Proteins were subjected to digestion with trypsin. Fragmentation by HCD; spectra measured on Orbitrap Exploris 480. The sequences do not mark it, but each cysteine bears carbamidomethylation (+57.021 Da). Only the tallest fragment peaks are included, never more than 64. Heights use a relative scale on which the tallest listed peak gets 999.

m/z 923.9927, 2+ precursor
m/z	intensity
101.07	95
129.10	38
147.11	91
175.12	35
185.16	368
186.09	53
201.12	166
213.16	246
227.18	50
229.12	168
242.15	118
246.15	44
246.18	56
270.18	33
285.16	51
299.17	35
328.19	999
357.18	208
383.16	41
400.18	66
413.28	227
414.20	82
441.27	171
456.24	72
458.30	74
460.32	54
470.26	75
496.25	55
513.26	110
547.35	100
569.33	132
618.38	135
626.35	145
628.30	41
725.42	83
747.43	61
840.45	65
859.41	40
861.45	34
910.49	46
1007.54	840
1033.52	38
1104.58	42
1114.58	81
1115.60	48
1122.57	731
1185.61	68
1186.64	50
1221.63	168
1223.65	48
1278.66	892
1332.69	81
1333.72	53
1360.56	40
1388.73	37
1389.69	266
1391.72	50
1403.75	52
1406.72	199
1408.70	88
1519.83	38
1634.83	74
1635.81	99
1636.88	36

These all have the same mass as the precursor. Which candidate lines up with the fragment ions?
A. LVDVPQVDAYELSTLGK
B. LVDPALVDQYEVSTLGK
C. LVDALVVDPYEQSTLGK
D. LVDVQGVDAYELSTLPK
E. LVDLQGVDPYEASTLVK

It's E: LVDLQGVDPYEASTLVK. Matches (b and y ions) = 8 for A, 6 for B, 5 for C, 7 for D and 20 for E.

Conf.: 0.99
Labelled peaks: 147.11 y1, 246.18 y2, 460.32 y4, 547.35 y5, 618.38 y6, 747.43 y7, 910.49 y8, 1007.54 y9, 1122.57 y10, 1221.63 y11, 1278.66 y12, 1406.72 y13, 1634.83 y15, 213.16 b2, 328.19 b3, 441.27 b4, 569.33 b5, 626.35 b6, 725.42 b7, 840.45 b8, 129.10 y1-H2O, 1389.69 y13-NH3, 185.16 a2, 413.28 a4, 186.09 internal QG, 201.12 internal DL-CO, 229.12 internal DL, 242.15 internal LQ, 285.16 internal QGV, 299.17 internal LQG, 357.18 internal DLQ, 400.18 internal QGVD, 101.07 imm(Q)